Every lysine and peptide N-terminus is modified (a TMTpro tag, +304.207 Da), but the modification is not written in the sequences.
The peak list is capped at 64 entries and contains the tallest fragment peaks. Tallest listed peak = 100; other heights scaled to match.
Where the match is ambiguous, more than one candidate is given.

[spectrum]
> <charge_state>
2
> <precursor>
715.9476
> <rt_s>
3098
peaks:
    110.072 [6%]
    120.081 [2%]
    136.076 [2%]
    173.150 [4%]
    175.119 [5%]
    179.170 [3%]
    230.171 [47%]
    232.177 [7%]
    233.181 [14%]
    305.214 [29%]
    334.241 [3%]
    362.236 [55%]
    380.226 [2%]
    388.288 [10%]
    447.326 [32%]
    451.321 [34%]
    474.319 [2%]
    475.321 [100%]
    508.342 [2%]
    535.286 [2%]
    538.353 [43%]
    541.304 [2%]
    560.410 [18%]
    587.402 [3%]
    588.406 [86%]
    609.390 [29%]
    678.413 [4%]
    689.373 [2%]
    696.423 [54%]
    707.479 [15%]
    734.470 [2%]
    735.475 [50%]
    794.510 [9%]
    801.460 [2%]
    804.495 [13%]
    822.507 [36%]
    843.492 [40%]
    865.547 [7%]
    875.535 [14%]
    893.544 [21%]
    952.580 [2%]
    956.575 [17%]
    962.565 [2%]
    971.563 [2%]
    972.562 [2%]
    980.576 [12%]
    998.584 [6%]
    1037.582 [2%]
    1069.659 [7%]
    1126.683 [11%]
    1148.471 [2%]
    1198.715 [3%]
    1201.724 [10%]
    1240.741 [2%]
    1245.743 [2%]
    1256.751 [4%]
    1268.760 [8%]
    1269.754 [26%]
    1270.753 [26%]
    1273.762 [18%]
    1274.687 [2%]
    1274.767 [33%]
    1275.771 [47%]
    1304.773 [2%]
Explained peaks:
  451.321 y1
  538.353 y2
  609.390 y3
  696.423 y4
  843.492 y5
  956.575 y6
  1069.659 y7
  362.236 b1
  475.321 b2
  588.406 b3
  735.475 b4
  822.507 b5
  893.544 b6
  980.576 b7
  678.413 y4-H2O
  804.495 b5-H2O
  875.535 b6-H2O
  962.565 b7-H2O
  334.241 a1
  447.326 a2
  560.410 a3
  707.479 a4
  794.510 a5
  865.547 a6
  952.580 a7
  120.081 F immonium
  305.214 whole tag
Proposed peptides:
- GLLFSASK, probability 0.99
Error: +1.2 ppm | Bonds covered: 7 of 7 | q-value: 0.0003 | Organism: Mus musculus | Residues the ladder does not order: none

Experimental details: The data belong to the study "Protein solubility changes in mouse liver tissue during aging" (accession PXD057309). The sample derives from Mus musculus. Experimental condition: run type: fraction series; material: liver; fraction: 15. Digestion: trypsin. Instrument used: Orbitrap Exploris 480. Fragmentation used: HCD.